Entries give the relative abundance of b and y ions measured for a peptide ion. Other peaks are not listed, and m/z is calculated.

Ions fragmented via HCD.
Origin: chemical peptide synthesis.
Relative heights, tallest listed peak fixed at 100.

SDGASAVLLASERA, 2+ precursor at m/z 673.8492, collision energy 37
[759.44,100] = y7+
[260.09,72] = b3+
[858.50,67] = y8+
[646.35,61] = y6+
[1016.57,60] = y10+
[533.27,56] = y5+
[203.07,39] = b2+
[929.54,36] = y9+
[462.23,34] = y4+
[246.16,16] = y2+
[331.12,16] = b4+
[489.19,12] = b6+
[1144.63,10] = y12+
[375.20,8] = y3+
[1087.61,5] = y11+
[418.16,5] = b5+
[588.26,4] = b7+
[629.33,4] = b13++

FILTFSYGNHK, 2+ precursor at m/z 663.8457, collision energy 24
[1066.53,100] = y9+
[261.16,97] = b2+
[533.77,96] = y9++
[953.45,88] = y8+
[852.40,57] = y7+
[705.33,43] = y6+
[374.24,24] = b3+
[618.30,14] = y5+
[475.29,14] = b4+
[590.31,13] = y10++
[477.23,11] = y8++
[455.24,11] = y4+
[426.70,6] = y7++
[284.17,5] = y2+
[147.11,5] = y1+
[398.21,3] = y3+
[622.36,3] = b5+
[1180.58,3] = b10+
[709.39,2] = b6+
[1179.62,1] = y10+
[872.46,1] = b7+

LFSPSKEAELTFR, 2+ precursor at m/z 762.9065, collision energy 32
[589.31,100] = y10++
[632.83,92] = y11++
[1177.62,59] = y10+
[865.44,54] = y7+
[261.16,43] = b2+
[736.40,39] = y6+
[1264.65,37] = y11+
[1080.57,32] = y9+
[993.54,24] = y8+
[536.32,16] = y4+
[497.27,15] = y8++
[175.12,13] = y1+
[706.36,13] = y12++
[665.36,12] = y5+
[540.79,12] = y9++
[348.19,10] = b3+
[322.19,5] = y2+
[423.24,4] = y3+
[532.28,4] = b5+

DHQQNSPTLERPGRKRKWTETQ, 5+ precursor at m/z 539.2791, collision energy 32
[661.70,100] = y16+++
[253.09,45] = b2+
[147.08,20] = y1+
[623.25,16] = b5+
[355.65,15] = b6++
[509.21,15] = b4+
[629.35,15] = y15+++
[381.15,14] = b3+
[690.71,14] = y17+++
[312.13,7] = b5++
[728.73,7] = y18+++
[595.67,3] = y14+++
[248.12,3] = y2+
[771.41,3] = y19+++
[710.29,2] = b6+
[255.11,2] = b4++
[538.80,1] = y8++
[514.96,1] = y12+++

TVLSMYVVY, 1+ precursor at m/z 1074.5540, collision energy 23
[794.41,100] = b7+
[893.48,67] = b8+
[695.34,59] = b6+
[532.28,12] = b5+
[543.28,9] = y4+
[401.24,6] = b4+
[874.44,5] = y7+
[281.15,4] = y2+
[674.32,4] = y5+
[761.35,3] = y6+
[201.12,2] = b2+
[314.21,2] = b3+
[380.22,1] = y3+